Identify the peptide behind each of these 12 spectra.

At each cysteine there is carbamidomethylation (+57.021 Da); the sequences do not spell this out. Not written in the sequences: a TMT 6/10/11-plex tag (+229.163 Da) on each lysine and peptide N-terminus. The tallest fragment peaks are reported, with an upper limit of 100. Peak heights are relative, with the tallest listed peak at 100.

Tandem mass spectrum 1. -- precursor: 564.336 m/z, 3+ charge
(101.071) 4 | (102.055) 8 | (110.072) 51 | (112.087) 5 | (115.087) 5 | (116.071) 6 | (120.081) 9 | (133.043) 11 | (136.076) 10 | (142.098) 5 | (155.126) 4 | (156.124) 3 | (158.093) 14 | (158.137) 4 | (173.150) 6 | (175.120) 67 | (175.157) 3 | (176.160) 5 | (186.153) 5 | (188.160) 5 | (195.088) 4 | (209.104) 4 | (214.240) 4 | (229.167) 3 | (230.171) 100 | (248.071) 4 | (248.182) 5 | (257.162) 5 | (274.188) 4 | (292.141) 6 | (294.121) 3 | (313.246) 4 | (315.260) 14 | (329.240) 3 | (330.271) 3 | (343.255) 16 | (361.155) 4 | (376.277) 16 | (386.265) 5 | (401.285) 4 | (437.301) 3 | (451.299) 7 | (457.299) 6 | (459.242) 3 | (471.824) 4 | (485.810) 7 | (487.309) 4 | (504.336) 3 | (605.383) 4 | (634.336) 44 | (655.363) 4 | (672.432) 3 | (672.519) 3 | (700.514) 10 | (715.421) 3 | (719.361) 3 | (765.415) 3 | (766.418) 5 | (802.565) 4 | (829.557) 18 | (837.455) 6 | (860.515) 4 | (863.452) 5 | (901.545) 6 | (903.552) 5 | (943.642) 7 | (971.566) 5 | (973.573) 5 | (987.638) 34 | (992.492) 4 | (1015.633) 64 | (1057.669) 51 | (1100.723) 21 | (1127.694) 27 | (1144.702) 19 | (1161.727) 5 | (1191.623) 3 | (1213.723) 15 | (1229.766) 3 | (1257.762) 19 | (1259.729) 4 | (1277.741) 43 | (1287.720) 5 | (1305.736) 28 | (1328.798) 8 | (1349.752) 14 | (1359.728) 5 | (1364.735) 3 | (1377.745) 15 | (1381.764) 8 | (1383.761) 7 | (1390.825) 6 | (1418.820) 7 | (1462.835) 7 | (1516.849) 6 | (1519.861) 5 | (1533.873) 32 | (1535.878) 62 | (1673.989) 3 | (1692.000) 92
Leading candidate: IKELDSCLVR, 99%
Modified residues: only the fixed ones
Bond coverage: 8 of 9
Peak identities: {"102.055": "immonium E", "112.087": "immonium R-NH3", "133.043": "immonium C(cam)", "158.093": "y1-NH3", "175.120": "y1", "230.171": "tag ion", "257.162": "y2-NH3", "274.188": "y2", "315.260": "a1", "343.255": "b1", "361.155": "internal-SCL", "471.824": "b4(2+)", "634.336": "y5", "672.519": "a2", "700.514": "b2", "715.421": "internal-KELD", "829.557": "b3", "1057.669": "b5", "1144.702": "b6"}

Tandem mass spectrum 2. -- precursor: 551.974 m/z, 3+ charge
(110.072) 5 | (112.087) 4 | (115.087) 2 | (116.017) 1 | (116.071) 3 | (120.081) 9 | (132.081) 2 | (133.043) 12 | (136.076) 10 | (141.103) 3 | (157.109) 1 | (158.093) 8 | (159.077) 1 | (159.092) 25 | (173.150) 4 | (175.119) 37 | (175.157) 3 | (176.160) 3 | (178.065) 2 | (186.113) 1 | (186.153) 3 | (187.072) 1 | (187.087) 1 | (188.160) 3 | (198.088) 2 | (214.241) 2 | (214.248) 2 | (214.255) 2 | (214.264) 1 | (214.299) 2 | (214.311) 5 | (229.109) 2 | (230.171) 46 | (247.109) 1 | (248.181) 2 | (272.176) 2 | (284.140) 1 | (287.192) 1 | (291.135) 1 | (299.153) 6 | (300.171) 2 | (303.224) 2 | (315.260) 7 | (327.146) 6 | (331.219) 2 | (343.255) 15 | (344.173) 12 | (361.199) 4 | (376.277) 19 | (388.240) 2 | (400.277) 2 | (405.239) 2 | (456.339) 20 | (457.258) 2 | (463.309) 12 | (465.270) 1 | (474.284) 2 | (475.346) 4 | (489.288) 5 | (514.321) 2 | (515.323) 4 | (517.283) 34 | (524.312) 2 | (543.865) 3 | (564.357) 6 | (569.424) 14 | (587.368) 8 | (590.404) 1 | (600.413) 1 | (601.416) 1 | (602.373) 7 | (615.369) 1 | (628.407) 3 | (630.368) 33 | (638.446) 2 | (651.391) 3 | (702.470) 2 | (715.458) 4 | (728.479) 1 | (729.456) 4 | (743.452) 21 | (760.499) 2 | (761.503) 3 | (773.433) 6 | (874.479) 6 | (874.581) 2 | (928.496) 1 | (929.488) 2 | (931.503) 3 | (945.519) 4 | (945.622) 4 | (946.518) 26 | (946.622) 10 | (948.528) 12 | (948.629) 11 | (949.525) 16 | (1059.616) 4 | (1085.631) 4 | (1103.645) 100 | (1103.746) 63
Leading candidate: LILCCNSTSK, 90%
Modified residues: only the fixed ones
Bond coverage: 8 of 9
Peak identities: {"133.043": "immonium C(cam)", "230.171": "tag ion", "315.260": "a1", "343.255": "b1", "376.277": "y1", "456.339": "b2", "463.309": "y2", "564.357": "y3", "569.424": "b3", "651.391": "y4", "729.456": "b4"}

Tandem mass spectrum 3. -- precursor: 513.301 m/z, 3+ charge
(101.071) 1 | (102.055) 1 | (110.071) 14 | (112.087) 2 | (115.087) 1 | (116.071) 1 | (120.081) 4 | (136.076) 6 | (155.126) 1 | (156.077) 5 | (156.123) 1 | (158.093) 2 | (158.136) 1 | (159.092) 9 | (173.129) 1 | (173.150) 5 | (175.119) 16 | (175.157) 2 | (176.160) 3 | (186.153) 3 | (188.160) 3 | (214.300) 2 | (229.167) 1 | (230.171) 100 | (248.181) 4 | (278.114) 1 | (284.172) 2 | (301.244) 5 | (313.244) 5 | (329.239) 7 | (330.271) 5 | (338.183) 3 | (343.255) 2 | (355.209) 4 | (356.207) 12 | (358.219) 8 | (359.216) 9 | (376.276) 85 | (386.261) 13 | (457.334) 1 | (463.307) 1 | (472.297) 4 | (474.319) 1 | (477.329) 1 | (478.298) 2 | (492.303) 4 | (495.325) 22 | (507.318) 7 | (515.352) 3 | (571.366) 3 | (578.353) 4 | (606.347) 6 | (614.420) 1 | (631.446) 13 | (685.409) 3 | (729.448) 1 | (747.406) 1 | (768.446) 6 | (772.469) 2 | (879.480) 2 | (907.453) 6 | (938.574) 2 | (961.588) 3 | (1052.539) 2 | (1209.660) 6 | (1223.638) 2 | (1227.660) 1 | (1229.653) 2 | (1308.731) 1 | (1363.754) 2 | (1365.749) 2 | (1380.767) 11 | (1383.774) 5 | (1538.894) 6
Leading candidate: VYNWDVKR, 98%
Modified residues: only the fixed ones
Bond coverage: 5 of 7
Peak identities: {"112.087": "immonium R-NH3", "136.076": "immonium Y", "158.093": "y1-NH3", "159.092": "immonium W", "175.119": "y1", "230.171": "tag ion", "301.244": "a1", "329.239": "b1", "492.303": "b2", "515.352": "y2-NH3", "578.353": "a3", "606.347": "b3", "614.420": "y3-NH3", "631.446": "y3", "729.448": "y4-NH3", "907.453": "b5", "1209.660": "y7"}

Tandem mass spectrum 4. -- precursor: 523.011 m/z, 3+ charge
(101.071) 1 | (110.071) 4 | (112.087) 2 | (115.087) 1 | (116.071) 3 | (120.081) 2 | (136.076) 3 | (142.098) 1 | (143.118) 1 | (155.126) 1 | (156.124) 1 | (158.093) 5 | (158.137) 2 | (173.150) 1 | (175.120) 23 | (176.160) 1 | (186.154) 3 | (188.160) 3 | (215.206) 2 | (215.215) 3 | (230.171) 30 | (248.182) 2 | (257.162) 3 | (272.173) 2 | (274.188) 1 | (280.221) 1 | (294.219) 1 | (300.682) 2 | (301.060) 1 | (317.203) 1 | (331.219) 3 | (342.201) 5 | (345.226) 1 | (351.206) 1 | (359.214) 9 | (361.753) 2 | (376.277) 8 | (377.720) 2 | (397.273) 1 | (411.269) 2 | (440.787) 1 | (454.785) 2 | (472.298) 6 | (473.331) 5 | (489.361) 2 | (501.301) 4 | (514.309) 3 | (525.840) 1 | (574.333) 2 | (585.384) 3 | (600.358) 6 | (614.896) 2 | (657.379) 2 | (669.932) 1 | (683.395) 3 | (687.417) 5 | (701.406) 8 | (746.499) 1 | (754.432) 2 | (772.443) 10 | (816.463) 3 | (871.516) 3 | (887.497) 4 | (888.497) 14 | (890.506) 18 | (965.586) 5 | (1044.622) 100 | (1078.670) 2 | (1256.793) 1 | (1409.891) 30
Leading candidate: KYASGLLK, 90%
Modified residues: only the fixed ones
Bond coverage: 6 of 7
Peak identities: {"136.076": "immonium Y", "230.171": "tag ion", "294.219": "b1(2+)", "376.277": "y1", "411.269": "b3(2+)", "454.785": "b4(2+)", "489.361": "y2", "746.499": "y5", "965.586": "b5", "1078.670": "b6"}

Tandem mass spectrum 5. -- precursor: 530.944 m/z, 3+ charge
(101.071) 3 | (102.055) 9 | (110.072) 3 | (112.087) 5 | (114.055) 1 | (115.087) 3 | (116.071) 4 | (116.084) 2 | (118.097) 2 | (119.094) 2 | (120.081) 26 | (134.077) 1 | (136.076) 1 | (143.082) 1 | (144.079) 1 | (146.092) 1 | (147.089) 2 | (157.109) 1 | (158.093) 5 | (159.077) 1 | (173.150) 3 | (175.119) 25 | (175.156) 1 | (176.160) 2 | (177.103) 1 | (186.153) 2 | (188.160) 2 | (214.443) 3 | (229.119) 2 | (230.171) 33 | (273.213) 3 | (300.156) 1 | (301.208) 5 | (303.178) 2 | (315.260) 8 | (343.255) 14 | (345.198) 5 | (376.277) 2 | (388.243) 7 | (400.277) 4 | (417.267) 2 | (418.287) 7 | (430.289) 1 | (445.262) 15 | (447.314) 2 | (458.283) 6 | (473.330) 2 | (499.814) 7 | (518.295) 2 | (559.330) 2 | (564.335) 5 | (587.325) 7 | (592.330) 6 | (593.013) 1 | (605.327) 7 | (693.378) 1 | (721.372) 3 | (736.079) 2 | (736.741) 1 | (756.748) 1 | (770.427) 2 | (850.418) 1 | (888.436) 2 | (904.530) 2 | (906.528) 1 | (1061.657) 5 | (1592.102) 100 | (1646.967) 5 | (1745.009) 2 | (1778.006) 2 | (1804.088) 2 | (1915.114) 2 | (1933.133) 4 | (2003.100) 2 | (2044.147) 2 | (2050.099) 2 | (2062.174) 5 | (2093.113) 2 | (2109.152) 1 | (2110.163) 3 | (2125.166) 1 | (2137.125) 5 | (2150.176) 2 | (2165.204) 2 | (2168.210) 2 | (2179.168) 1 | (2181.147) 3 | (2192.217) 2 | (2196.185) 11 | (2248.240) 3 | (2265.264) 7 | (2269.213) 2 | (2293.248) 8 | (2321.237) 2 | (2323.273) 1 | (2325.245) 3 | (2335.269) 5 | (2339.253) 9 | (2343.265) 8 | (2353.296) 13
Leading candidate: DLEQGDVSETIR, 90%
Modified residues: only the fixed ones
Bond coverage: 6 of 11
Peak identities: {"101.071": "immonium Q", "102.055": "immonium E", "112.087": "immonium R-NH3", "157.109": "y1-H2O", "158.093": "y1-NH3", "175.119": "y1", "230.171": "tag ion", "345.198": "b1", "430.289": "a2", "458.283": "b2", "518.295": "y4", "559.330": "a3", "587.325": "b3", "605.327": "y5"}

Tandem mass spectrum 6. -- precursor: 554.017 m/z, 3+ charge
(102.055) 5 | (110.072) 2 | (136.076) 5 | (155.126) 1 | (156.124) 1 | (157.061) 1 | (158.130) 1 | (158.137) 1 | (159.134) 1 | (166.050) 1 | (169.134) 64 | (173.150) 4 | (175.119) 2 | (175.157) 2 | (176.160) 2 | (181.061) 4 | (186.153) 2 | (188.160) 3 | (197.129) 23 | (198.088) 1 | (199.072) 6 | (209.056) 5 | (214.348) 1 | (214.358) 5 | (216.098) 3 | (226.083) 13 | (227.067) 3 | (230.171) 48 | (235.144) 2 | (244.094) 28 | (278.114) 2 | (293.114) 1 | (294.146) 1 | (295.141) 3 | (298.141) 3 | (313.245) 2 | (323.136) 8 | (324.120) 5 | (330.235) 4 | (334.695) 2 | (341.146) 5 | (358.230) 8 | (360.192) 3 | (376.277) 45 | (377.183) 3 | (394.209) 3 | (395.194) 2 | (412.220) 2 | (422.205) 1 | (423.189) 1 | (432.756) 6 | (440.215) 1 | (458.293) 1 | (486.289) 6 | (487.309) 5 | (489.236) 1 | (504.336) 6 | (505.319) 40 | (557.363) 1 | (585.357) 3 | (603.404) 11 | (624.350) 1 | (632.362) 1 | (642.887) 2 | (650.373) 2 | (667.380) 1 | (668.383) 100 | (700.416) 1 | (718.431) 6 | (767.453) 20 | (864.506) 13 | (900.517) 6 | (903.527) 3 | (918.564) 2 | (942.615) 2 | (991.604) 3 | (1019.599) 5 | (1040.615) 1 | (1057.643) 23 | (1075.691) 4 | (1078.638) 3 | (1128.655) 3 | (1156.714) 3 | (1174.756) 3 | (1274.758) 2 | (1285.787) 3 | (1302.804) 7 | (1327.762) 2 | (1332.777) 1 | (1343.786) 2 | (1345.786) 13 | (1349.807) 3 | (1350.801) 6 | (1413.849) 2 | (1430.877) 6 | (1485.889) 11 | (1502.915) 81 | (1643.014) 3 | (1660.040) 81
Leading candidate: QQVKDVQK, 99%
Modified residues: only the fixed ones
Bond coverage: 7 of 7
Peak identities: {"230.171": "tag ion", "330.235": "a1", "358.230": "b1", "376.277": "y1", "458.293": "a2", "486.289": "b2", "487.309": "y2-NH3", "504.336": "y2", "557.363": "a3", "585.357": "b3", "603.404": "y3", "642.887": "b7(2+)", "700.416": "y4-H2O", "718.431": "y4", "942.615": "b4", "1040.615": "b5-NH3", "1057.643": "b5", "1075.691": "y5", "1156.714": "b6", "1174.756": "y6", "1285.787": "y7-NH3", "1660.040": "precursor"}

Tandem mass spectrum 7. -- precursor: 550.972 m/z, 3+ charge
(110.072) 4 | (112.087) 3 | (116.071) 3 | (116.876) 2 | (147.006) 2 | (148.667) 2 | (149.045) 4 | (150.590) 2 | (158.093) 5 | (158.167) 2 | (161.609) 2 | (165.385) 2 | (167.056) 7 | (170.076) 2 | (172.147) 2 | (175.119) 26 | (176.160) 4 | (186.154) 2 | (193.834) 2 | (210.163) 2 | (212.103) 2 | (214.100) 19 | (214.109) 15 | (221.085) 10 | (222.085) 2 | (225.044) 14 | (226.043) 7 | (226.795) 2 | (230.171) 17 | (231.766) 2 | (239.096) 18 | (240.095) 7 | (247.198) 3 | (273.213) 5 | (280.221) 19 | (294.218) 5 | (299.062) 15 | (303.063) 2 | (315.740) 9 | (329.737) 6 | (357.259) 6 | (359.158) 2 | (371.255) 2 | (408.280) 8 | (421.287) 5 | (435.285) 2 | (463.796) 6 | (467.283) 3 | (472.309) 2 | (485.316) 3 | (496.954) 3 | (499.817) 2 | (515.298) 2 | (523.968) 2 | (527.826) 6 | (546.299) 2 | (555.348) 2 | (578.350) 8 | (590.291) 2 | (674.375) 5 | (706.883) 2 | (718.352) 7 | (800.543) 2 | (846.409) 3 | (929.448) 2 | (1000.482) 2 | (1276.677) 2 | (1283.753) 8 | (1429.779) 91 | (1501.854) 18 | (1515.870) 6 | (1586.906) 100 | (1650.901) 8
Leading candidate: KAM(ox)QGAGTQER, 90%
Modified residues: oxidation on M3
Bond coverage: 7 of 10
Peak identities: {"112.087": "immonium R-NH3", "158.093": "y1-NH3", "175.119": "y1", "230.171": "tag ion", "294.218": "b1(2+)", "329.737": "b2(2+)", "467.283": "b4(2+)", "590.291": "y5", "674.375": "b9(2+)", "718.352": "y7", "846.409": "y8", "929.448": "y9-CH4SO", "1000.482": "y10-CH4SO", "1283.753": "b9-CH4SO", "1650.901": "precursor"}

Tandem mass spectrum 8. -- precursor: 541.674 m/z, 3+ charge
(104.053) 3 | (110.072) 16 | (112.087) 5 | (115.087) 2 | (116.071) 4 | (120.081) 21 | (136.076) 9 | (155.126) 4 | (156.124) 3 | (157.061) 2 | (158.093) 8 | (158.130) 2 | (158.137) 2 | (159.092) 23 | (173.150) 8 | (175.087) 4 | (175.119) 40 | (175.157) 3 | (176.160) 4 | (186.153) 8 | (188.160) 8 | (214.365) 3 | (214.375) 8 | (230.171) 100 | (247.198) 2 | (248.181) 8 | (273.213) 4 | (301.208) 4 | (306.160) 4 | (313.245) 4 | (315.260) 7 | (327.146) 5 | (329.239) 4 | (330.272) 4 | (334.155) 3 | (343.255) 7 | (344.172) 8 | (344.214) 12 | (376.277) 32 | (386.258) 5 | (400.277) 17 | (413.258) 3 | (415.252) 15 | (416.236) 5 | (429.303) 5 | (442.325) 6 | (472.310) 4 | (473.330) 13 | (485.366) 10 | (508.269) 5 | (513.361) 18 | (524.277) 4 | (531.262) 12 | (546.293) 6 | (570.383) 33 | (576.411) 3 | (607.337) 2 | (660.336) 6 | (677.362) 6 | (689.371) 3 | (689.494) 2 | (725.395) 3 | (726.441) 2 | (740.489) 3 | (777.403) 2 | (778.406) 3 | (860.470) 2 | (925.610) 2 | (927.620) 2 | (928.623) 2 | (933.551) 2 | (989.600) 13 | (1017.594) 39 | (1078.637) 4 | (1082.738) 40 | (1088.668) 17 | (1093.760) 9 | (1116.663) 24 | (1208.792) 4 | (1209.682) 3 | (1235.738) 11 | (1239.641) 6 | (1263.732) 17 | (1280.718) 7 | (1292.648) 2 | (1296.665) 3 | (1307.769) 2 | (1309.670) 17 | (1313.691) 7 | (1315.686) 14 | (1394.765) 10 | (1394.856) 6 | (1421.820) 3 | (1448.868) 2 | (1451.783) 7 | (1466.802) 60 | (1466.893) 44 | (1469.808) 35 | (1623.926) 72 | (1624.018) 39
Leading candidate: ADDFVLKK, 90%
Modified residues: only the fixed ones
Bond coverage: 5 of 7
Peak identities: {"120.081": "immonium F", "230.171": "tag ion", "273.213": "a1", "301.208": "b1", "376.277": "y1", "416.236": "b2", "531.262": "b3", "777.403": "b5"}

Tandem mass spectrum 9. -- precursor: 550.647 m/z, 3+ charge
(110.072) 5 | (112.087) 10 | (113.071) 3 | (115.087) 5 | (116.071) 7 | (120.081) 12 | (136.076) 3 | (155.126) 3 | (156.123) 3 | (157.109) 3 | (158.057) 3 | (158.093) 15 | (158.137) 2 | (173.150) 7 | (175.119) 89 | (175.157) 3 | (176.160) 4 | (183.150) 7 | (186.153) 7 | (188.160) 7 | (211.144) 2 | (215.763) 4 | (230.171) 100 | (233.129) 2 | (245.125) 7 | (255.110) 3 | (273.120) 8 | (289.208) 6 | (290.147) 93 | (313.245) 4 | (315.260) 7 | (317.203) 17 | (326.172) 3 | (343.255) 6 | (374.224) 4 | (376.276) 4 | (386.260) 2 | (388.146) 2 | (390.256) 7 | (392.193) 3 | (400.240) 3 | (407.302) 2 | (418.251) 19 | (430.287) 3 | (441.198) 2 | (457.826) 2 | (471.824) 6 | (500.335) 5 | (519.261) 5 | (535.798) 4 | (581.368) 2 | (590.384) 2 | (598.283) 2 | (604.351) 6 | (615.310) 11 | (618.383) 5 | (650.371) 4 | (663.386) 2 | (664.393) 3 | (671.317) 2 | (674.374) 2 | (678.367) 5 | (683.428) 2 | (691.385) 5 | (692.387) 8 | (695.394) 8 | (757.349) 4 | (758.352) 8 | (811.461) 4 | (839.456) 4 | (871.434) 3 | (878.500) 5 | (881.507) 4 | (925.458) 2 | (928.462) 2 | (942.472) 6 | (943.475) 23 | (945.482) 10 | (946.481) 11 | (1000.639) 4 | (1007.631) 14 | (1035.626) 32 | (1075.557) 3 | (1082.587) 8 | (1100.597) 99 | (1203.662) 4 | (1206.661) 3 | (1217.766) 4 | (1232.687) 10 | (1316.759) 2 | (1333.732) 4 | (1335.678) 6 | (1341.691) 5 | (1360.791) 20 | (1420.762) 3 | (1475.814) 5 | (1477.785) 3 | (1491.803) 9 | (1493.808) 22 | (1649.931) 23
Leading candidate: STPYKPIDDR, 99%
Modified residues: only the fixed ones
Bond coverage: 6 of 9
Peak identities: {"112.087": "immonium R-NH3", "136.076": "immonium Y", "157.109": "y1-H2O", "158.093": "y1-NH3", "175.119": "y1", "230.171": "tag ion", "273.120": "y2-NH3", "289.208": "a1", "290.147": "y2", "317.203": "b1", "326.172": "internal-PID", "388.146": "y3-NH3", "390.256": "a2", "400.240": "b2-H2O", "418.251": "b2", "441.198": "internal-PIDD", "598.283": "y5-NH3", "615.310": "y5", "618.383": "internal-PYK", "650.371": "a4", "678.367": "b4", "683.428": "internal-KPID", "1007.631": "a5", "1035.626": "b5", "1232.687": "y8", "1333.732": "y9", "1360.791": "b8", "1475.814": "b9", "1649.931": "precursor"}

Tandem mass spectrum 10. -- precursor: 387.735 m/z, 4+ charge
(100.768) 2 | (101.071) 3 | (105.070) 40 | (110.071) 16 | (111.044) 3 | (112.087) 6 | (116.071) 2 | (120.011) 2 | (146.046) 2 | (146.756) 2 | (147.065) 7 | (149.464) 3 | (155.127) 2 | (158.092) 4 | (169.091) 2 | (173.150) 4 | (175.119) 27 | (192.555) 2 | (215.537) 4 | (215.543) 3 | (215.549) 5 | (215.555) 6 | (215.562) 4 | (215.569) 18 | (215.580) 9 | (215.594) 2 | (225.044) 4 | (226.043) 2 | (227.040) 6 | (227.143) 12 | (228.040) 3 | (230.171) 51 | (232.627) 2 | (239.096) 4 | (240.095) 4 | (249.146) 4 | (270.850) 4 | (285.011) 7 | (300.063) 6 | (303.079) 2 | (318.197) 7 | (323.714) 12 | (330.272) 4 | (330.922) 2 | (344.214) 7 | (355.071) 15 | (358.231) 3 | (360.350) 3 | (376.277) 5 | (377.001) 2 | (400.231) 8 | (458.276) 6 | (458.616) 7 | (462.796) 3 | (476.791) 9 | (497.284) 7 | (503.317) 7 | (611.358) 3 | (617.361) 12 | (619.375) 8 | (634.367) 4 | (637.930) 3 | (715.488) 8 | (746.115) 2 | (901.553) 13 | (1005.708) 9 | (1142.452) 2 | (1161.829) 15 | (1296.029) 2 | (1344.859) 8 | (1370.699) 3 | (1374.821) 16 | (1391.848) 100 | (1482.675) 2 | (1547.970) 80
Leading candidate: NHKGGVPPQR, 90%
Modified residues: only the fixed ones
Bond coverage: 5 of 9
Peak identities: {"101.071": "immonium Q", "110.071": "immonium H", "112.087": "immonium R-NH3", "158.092": "y1-NH3", "175.119": "y1", "230.171": "tag ion", "232.627": "b2-NH3(2+)", "249.146": "y4(2+)", "318.197": "b5(3+)", "344.214": "b1", "400.231": "y3", "476.791": "b5(2+)", "497.284": "y4"}

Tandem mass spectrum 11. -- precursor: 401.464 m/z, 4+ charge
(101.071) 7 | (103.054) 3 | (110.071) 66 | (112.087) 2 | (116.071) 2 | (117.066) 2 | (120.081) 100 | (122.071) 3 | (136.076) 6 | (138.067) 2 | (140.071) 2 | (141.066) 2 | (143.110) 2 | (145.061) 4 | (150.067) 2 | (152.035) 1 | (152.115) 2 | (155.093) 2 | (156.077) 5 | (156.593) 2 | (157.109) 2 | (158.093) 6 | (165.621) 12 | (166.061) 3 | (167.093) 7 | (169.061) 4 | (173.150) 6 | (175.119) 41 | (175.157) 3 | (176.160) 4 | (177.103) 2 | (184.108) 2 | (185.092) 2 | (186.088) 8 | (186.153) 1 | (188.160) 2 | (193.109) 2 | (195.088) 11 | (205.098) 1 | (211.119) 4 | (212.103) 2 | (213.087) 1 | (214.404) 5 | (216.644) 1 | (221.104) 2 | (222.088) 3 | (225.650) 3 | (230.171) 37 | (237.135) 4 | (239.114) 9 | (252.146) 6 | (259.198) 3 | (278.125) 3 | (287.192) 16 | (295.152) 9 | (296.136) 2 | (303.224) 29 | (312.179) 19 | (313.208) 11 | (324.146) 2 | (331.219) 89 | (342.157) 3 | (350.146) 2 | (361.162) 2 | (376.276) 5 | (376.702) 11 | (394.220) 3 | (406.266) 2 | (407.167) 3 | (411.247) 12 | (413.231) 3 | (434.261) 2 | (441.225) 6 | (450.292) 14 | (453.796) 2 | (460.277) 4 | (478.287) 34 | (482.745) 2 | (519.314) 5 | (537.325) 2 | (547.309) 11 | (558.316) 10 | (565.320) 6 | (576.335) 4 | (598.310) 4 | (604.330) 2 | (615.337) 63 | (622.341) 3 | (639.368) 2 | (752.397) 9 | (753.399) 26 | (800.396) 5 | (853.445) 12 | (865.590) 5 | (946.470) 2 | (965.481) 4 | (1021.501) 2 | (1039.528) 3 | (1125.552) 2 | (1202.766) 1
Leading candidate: TFSGQTHGFVHR, 99%
Modified residues: only the fixed ones
Bond coverage: 11 of 11
Peak identities: {"101.071": "immonium Q", "110.071": "immonium H", "112.087": "immonium R-NH3", "117.066": "internal-SG-CO", "120.081": "immonium F", "145.061": "internal-SG", "156.593": "y2(2+)", "157.109": "y1-H2O", "158.093": "y1-NH3", "167.093": "internal-HG-CO", "175.119": "y1", "177.103": "internal-GF-CO", "186.088": "internal-GQ", "195.088": "internal-HG", "205.098": "internal-GF", "211.119": "internal-TH-CO", "221.104": "internal-TH-H2O", "230.171": "tag ion", "237.135": "internal-VH", "239.114": "internal-TH", "278.125": "internal-THG-H2O", "295.152": "y2-NH3", "296.136": "internal-THG", "303.224": "a1", "312.179": "y2", "331.219": "b1", "342.157": "internal-HGF", "376.702": "y6(2+)", "394.220": "y3-NH3", "411.247": "y3", "441.225": "internal-HGFV", "450.292": "a2", "460.277": "b2-H2O", "478.287": "b2", "482.745": "y8-NH3(2+)", "537.325": "a3", "547.309": "b3-H2O", "558.316": "y4", "565.320": "b3", "598.310": "y5-NH3", "604.330": "b4-H2O", "615.337": "y5", "622.341": "b4", "752.397": "y6", "853.445": "y7", "1021.501": "y9-NH3", "1125.552": "y10"}

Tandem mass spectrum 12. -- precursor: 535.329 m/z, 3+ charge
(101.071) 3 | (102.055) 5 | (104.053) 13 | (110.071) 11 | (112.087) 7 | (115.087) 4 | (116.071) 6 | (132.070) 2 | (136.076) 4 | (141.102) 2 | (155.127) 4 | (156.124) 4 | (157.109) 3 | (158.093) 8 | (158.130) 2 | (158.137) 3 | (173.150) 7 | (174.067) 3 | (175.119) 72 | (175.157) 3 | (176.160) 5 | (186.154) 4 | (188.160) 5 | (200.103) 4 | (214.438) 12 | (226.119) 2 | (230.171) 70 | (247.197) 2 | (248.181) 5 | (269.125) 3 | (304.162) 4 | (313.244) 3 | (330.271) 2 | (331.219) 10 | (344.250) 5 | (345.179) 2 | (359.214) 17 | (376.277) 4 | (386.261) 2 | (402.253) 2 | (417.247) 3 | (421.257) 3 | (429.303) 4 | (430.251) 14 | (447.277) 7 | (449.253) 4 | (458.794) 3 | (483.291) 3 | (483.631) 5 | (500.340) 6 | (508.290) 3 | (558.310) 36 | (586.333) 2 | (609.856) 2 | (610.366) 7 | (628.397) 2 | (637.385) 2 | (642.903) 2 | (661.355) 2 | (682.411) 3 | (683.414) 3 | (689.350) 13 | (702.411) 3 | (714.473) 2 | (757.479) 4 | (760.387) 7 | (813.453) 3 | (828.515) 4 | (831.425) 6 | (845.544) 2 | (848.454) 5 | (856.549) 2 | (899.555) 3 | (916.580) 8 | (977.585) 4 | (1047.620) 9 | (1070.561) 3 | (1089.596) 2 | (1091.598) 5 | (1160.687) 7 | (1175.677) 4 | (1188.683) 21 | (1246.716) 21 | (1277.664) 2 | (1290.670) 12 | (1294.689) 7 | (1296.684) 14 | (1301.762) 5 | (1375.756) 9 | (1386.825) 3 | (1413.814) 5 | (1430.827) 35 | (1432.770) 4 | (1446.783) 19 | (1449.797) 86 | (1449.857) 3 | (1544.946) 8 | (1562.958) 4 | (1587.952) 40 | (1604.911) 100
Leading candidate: RLEAMLKER, 90%
Modified residues: only the fixed ones
Bond coverage: 5 of 8
Peak identities: {"102.055": "immonium E", "104.053": "immonium M", "112.087": "immonium R-NH3", "157.109": "y1-H2O", "158.093": "y1-NH3", "175.119": "y1", "230.171": "tag ion", "304.162": "y2", "331.219": "y3(2+)", "609.856": "y8(2+)", "628.397": "b3", "682.411": "b4-NH3", "757.479": "y4-NH3", "813.453": "b5-NH3"}

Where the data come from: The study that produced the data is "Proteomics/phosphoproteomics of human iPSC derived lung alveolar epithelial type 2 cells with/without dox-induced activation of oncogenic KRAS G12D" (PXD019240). This one is from Homo sapiens. The enzyme used for digestion was trypsin. Instrument | Q Exactive HF-X. Where isotope peaks gave a fragment's charge, it was converted to its singly charged m/z.